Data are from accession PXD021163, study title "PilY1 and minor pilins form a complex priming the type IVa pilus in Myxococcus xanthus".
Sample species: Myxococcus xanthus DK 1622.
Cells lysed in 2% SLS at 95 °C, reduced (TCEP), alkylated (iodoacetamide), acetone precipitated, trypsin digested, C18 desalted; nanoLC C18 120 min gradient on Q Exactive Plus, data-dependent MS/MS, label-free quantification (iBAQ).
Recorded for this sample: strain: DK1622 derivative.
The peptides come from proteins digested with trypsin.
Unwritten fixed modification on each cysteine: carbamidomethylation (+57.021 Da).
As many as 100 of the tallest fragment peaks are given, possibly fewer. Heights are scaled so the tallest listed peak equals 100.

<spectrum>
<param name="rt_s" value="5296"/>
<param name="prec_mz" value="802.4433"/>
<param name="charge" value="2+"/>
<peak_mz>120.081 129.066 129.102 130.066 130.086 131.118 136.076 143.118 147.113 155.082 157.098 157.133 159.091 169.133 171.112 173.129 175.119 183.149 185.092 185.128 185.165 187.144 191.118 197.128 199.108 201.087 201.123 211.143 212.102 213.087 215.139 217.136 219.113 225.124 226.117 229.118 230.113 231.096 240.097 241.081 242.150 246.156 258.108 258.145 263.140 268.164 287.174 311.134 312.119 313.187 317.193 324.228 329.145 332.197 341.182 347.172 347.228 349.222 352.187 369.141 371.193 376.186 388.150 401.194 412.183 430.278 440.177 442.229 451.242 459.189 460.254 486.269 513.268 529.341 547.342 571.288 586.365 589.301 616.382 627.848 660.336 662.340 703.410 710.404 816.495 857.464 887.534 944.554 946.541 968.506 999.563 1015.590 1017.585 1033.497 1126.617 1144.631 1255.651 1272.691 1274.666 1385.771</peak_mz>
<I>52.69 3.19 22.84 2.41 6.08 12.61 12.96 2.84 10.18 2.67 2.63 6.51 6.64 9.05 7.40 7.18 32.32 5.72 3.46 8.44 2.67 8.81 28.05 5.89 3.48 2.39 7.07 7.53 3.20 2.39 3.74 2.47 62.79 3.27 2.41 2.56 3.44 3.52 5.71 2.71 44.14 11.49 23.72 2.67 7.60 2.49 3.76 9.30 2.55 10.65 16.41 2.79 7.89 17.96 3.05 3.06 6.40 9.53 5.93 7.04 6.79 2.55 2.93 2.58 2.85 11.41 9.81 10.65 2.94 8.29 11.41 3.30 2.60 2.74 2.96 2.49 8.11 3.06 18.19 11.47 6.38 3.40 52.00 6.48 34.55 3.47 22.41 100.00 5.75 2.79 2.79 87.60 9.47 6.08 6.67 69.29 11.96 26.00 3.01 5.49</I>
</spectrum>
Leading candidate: FALQEAGALSSVLAAR
Confidence in the match: confident
Mass error: -0.6 ppm; Backbone bonds with an ion: 14 of 15; Order not shown by the fragments: F1-A2
Assignments:
- imm(F), 120.08
- int AG, 129.07
- int AL-CO, 157.13
- int LS-CO, 173.13
- y(1), 175.12
- int AL, 185.13
- a(2), 191.12
- int EA, 201.09
- int LS, 201.12
- b(2), 219.11
- int QE-CO, 230.11
- int QE-H2O, 240.10
- int LQ, 242.15
- y(2), 246.16
- int QE, 258.11
- int QEA-H2O, 311.13
- int ALQ, 313.19
- y(3), 317.19
- int QEA, 329.15
- b(3), 332.20
- int LQE, 371.19
- y(4), 430.28
- int ALQE, 442.23
- b(4), 460.25
- y(5), 529.34
- b(5)-H2O, 571.29
- b(5), 589.30
- y(6), 616.38
- y(13)-H2O^2+, 627.85
- b(6), 660.34
- y(7), 703.41
- y(8), 816.50
- y(9), 887.53
- y(10), 944.55
- y(11), 1015.59
- y(12)-H2O, 1126.62
- y(12), 1144.63
- y(13), 1272.69
- y(14), 1385.77